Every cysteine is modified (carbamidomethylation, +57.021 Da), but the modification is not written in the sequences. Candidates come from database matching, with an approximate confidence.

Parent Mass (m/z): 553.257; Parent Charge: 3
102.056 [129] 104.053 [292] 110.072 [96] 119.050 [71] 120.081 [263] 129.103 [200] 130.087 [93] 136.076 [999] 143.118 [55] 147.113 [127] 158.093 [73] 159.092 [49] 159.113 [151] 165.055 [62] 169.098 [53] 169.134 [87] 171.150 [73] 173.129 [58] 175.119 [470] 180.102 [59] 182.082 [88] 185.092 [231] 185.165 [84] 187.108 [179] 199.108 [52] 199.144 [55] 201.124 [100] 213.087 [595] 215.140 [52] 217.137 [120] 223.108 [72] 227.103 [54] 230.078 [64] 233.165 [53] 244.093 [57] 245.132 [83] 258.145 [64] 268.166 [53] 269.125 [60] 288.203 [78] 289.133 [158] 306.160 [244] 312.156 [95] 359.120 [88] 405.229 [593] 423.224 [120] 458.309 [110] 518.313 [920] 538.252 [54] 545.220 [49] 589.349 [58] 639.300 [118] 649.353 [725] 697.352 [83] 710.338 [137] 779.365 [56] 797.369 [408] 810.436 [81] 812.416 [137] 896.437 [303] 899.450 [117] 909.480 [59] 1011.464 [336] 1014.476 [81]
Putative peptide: VSVDNEDSYMLVMR, 0.99
Calculated mass: 1656.7487 Da; Matched intensity: 54%; Organism: Homo sapiens; Neutral mass: 1656.749 Da; Order taken from the database: V1-S2, V3-E6
Peak assignments:
102.056: immonium E
104.053: immonium M
136.076: immonium Y
158.093: y1-NH3
159.113: a2
169.098: b2-H2O
175.119: y1
187.108: b2
217.137: int ML-CO
230.078: int DN
244.093: int NE
245.132: int ML
268.166: b3-H2O
289.133: y2-NH3
306.160: y2
359.120: int DNE
405.229: y3
518.313: y4
649.353: y5
812.416: y6
899.450: y7
1014.476: y8

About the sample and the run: The sample derives from Homo sapiens. Sample details: material: kidney tissue; method: LC-MS/MS, Q Exactive HF. Protease for the digest: trypsin. Fragmentation technique: HCD.